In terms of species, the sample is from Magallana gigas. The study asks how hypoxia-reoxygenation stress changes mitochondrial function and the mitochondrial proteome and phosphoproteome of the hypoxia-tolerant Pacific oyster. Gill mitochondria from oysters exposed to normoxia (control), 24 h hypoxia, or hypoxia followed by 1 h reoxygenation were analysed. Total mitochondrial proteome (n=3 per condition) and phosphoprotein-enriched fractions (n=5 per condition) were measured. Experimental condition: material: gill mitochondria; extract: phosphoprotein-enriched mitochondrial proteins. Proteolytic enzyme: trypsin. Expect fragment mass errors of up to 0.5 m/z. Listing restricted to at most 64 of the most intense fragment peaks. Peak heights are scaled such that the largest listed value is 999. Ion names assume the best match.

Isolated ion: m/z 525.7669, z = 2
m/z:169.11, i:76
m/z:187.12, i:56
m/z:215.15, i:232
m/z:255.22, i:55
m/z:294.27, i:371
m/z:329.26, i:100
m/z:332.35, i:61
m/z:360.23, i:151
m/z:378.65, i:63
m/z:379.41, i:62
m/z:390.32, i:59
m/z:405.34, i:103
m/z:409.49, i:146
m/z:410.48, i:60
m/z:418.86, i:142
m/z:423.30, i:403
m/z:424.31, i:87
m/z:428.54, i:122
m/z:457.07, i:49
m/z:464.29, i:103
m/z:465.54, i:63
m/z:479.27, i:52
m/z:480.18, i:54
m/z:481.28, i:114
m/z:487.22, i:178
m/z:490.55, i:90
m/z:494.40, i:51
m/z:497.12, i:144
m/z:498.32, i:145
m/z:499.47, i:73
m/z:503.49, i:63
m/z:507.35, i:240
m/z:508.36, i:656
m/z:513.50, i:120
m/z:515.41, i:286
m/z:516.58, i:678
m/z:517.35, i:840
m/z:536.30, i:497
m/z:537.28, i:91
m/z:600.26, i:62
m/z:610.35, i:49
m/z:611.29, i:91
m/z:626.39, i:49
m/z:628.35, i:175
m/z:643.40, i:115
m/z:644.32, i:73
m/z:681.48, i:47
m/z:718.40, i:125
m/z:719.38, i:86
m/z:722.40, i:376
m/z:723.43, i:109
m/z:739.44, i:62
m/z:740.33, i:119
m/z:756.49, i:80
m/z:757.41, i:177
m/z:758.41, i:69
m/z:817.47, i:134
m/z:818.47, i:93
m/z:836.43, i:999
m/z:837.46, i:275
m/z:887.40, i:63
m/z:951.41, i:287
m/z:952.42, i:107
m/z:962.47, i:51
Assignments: 836.43 is y6; 516.58 is precursor-H2O(2+); 536.30 is y4; 423.30 is y3; 722.40 is y5; 294.27 is y2; 951.41 is y7; 837.46 is y6+i; 215.15 is b2; 757.41 is b6; 628.35 is b5; 498.32 is b4-NH3; 418.86 is y6(2+); 740.33 is b6-NH3; 723.43 is y5+i; 952.42 is y7+i; 405.34 is y3-H2O; 329.26 is b3; 537.28 is y4+i; 611.29 is b5-NH3; 424.31 is y3+i; 758.41 is b6+i; 887.40 is b7-NH3; 600.26 is a5; 739.44 is b6-H2O; 187.12 is a2; 610.35 is b5-H2O
Best match: VDNWIEFK
Probability correct: 99%
PTMs: none; Calculated mass: 1049.5182 Da; Precursor error: +1.0 ppm; Share of listed intensity explained: 55%; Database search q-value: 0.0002